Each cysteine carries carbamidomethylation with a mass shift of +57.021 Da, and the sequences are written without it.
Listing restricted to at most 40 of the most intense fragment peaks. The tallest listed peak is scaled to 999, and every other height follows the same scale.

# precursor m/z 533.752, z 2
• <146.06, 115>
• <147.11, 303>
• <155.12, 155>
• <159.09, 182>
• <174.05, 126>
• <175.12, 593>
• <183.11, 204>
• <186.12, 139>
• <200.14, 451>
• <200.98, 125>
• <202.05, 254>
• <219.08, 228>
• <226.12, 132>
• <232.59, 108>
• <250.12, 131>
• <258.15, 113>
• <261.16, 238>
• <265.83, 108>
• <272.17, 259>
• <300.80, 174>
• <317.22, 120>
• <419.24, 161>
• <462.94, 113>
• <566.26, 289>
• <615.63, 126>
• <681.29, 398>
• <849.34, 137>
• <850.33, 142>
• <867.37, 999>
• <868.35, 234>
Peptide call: AKWDSW(+31.99)NK
Posterior probability: 85%
Alternatives: n/a
Chemical formula: C48H67N13O15 | Share of listed intensity explained: 47% | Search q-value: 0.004 | Measured neutral mass: 1065.489 Da
Peak assignments:
• <146.06, 115> = none
• <147.11, 303> = y1
• <155.12, 155> = none
• <159.09, 182> = Imm-W
• <174.05, 126> = none
• <175.12, 593> = none
• <183.11, 204> = b2-NH3
• <186.12, 139> = none
• <200.14, 451> = b2
• <200.98, 125> = none
• <202.05, 254> = none
• <219.08, 228> = none
• <226.12, 132> = none
• <232.59, 108> = none
• <250.12, 131> = none
• <258.15, 113> = none
• <261.16, 238> = y2
• <265.83, 108> = none
• <272.17, 259> = none
• <300.80, 174> = none
• <317.22, 120> = none
• <419.24, 161> = none
• <462.94, 113> = none
• <566.26, 289> = y4
• <615.63, 126> = none
• <681.29, 398> = y5
• <849.34, 137> = y6-H2O
• <850.33, 142> = none
• <867.37, 999> = y6
• <868.35, 234> = none

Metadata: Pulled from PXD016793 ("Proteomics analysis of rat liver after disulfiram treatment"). Sample origin: Rattus norvegicus. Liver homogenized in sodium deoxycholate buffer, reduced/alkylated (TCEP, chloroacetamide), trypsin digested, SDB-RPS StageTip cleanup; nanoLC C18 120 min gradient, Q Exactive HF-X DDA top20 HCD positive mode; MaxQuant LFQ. Recorded for this sample: strain: Sprague-Dawley; material: liver; treatment: disulfiram; dose: 100 mg/kg body weight; medium: standard diet; time: 12 weeks. Protein digestion was performed with trypsin. Dissociation method: HCD.